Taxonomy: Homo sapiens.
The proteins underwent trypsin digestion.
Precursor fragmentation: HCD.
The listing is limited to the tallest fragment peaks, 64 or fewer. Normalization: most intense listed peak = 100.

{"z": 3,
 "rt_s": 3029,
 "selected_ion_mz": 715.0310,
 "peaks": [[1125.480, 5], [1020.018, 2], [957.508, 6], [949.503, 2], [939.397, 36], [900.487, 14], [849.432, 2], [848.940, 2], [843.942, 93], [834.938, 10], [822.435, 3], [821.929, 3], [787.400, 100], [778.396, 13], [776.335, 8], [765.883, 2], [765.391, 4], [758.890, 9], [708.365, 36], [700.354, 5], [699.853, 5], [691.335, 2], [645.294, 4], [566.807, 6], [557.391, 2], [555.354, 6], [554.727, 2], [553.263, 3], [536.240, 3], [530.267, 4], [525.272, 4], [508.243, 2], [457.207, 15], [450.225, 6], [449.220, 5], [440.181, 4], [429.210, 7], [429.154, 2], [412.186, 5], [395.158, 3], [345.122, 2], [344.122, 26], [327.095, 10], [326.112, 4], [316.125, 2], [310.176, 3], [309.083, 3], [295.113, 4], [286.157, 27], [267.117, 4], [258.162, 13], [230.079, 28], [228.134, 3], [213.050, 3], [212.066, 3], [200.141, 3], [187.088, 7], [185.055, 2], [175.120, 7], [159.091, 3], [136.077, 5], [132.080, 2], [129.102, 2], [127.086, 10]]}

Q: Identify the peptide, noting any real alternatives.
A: DNNLLGTPGESTEEELLRR
Confidence: secure

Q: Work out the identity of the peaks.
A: 175.120 (y1+), 200.141 (int NL-CO), 212.066 (b2-H2O+), 213.050 (b2-NH3+), 228.134 (int NL), 230.079 (b2+), 316.125 (a3+), 326.112 (b3-H2O+), 327.095 (b3-NH3+), 344.122 (b3+), 429.210 (a4+), 440.181 (b4-NH3+), 457.207 (b4+), 553.263 (b5-NH3+), 557.391 (y4+), 566.807 (y9++), 699.853 (y12-NH3++), 700.354 (y12-NH3++ M+1), 708.365 (y12++), 758.890 (y13++), 778.396 (y14-H2O++), 787.400 (y14++), 834.938 (y15-H2O++), 843.942 (y15++), 900.487 (y16++), 957.508 (y17++)

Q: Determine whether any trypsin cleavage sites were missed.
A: The peptide has 1, after R18.

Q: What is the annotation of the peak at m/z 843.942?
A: mz=843.942; ion=y15++; description=the last 15 residues (LGTPGESTEEELLRR), charge 2+